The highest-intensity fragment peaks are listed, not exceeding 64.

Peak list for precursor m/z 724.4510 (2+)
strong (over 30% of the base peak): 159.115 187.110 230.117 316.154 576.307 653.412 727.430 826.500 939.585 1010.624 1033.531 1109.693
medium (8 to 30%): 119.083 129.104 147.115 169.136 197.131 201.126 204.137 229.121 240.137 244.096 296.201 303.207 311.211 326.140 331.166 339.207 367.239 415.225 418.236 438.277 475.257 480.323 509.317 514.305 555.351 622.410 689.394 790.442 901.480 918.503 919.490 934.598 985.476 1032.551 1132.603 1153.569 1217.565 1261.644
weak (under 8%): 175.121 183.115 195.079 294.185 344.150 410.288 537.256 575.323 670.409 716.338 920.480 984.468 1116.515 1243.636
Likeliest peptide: AAPVVAIVGRPNVGK
Assignment confidence: high, 99%
Modified residues: none
Molecular formula: C65H114N20O17
Calculated mass: 1446.8671 Da
Mass error: +14.1 ppm
Matched intensity: 52%
Bonds covered: 12 of 14
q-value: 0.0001
Neutral mass: 1446.887 Da
Ions assigned:
- 147.12: y1
- 204.14: y2
- 303.21: y3
- 514.31: y5
- 670.41: y6
- 727.43: y7
- 826.50: y8
- 939.59: y9
- 1010.62: y10
- 1109.69: y11
- 555.35: y11^2
- 653.41: y13^2
- 240.14: b3
- 339.21: b4
- 438.28: b5
- 509.32: b6
- 934.60: b10
- 129.10: y1-H2O
- 187.11: y2-NH3
- 311.21: a4
- 169.14: int PV-CO
- 197.13: int PV
- 296.20: int PVV
- 367.24: int APVV
- 480.32: int PVVAI

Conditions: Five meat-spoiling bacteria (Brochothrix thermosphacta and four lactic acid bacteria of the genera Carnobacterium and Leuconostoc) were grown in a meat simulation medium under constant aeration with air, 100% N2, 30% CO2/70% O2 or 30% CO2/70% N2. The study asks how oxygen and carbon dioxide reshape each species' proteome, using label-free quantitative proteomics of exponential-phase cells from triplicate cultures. Sample details: material: bacterial cells; medium: meat simulation medium; time: exponential growth phase. The protease used was trypsin. MS2 spectra: HCD, acquired on Q Exactive HF-X.